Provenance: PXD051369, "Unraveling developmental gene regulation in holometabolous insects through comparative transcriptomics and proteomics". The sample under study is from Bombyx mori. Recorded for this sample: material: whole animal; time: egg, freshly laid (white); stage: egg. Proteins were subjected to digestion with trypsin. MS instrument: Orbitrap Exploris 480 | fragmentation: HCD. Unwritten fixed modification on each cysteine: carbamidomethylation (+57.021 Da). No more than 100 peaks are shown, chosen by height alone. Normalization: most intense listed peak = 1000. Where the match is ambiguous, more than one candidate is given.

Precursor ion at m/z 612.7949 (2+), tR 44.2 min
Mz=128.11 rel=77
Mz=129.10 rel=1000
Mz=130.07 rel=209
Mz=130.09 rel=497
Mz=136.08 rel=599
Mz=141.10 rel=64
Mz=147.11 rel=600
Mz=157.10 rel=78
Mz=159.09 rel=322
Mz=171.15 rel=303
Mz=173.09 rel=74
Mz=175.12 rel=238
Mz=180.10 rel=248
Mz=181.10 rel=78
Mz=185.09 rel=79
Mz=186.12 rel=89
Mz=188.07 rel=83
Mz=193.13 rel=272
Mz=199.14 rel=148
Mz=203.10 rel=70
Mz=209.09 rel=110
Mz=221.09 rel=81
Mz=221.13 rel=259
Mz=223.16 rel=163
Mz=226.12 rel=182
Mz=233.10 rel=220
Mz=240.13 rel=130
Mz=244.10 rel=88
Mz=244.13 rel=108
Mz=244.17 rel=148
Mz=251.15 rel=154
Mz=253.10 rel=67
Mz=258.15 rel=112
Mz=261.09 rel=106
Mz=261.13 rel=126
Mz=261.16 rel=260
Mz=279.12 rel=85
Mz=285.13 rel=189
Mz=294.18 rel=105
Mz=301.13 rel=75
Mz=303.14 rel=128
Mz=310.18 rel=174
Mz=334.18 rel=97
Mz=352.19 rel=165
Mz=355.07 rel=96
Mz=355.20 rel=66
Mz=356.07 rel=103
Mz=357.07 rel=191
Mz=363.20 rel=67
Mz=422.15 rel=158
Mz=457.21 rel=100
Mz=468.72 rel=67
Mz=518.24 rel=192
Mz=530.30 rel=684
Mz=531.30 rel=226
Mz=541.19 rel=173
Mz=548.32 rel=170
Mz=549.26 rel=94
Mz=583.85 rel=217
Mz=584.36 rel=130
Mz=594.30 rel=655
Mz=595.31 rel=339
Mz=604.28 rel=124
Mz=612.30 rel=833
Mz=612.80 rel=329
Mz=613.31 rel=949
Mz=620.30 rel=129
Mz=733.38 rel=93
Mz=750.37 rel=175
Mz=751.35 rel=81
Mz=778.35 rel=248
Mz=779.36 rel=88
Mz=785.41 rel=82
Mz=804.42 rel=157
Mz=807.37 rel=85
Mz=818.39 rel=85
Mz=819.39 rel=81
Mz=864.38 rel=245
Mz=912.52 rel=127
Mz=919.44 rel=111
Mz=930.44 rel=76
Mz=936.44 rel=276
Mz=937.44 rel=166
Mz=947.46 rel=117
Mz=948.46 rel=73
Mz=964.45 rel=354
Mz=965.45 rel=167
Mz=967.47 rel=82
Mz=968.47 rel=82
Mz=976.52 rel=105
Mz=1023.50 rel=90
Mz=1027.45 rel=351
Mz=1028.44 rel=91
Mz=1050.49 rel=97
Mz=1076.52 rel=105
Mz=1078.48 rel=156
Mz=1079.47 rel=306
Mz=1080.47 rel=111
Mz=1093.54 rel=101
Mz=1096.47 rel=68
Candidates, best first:
1) METRPYWNK 0.99
Elemental formula: C55H81N15O15S; Bond coverage: 6 of 8; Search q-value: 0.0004; Residues the ladder does not order: T3-R4, P5-Y6
Assigned peaks: 129.10 -> y1-18 | 130.09 -> y1-17 | 136.08 -> imm. Y | 147.11 -> y1 | 159.09 -> imm. W | 233.10 -> a2 | 244.13 -> y2-17 | 261.09 -> b2 | 261.16 -> y2 | 518.24 -> b4 | 604.28 -> parent-17^2+ | 750.37 -> a6 | 778.35 -> b6 | 779.36 -> b6 isotope | 936.44 -> a7 | 937.44 -> a7 isotope | 947.46 -> y7-17 | 948.46 -> y7-17 isotope | 964.45 -> b7 | 965.45 -> b7 isotope | 1050.49 -> a8 | 1076.52 -> y8-17 | 1078.48 -> b8 | 1093.54 -> y8